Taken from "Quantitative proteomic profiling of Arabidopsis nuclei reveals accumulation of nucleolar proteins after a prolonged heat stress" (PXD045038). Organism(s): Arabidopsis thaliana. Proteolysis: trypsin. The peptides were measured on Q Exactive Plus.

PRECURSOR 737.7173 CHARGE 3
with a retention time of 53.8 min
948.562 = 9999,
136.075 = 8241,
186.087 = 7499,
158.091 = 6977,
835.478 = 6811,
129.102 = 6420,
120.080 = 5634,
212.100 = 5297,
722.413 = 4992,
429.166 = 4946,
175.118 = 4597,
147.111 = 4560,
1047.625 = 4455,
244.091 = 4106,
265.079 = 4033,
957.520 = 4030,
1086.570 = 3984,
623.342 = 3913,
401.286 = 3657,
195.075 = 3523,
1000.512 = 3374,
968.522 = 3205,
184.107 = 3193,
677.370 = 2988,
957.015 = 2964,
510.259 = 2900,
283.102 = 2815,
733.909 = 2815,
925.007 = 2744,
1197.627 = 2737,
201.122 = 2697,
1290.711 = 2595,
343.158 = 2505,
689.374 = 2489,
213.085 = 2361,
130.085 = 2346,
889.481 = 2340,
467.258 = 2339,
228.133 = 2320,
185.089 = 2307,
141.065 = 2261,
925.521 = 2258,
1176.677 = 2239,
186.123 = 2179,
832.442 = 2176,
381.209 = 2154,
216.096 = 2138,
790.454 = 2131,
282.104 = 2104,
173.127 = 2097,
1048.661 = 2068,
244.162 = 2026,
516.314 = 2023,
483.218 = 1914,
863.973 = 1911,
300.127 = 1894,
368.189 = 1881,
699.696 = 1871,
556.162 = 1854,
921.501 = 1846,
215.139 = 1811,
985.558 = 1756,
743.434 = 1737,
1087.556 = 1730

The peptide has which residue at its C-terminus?
The residue is arginine (R).

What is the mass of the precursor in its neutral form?
2210.130 Da, the result of (m/z minus 1.00728) times 3.

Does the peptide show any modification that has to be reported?
Yes, specifically oxidation on M6.

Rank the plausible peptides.
NPSADM[Oxidation]LLRPDELNLDLIR (confidence 0.99)

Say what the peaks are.
175.12 [y1], 401.29 [y3], 516.31 [y4], 743.43 [y6], 985.56 [y8], 1197.63 [y10], 677.37 [y11 2+], 733.91 [y12 2+], 790.45 [y13 2+], 863.97 [y14 2+], 921.50 [y15 2+], 957.02 [y16 2+], 1000.51 [y17 2+], 699.70 [y18 3+], 212.10 [b2], 158.09 [y1-NH3], 968.52 [y8-NH3], 889.48 [y15-CH4SO 2+], 925.01 [y16-CH4SO 2+], 195.08 [b2-NH3], 282.10 [b3-NH3], 184.11 [a2], 343.16 [internal-NLD], 957.52 [y16 2+ isotope]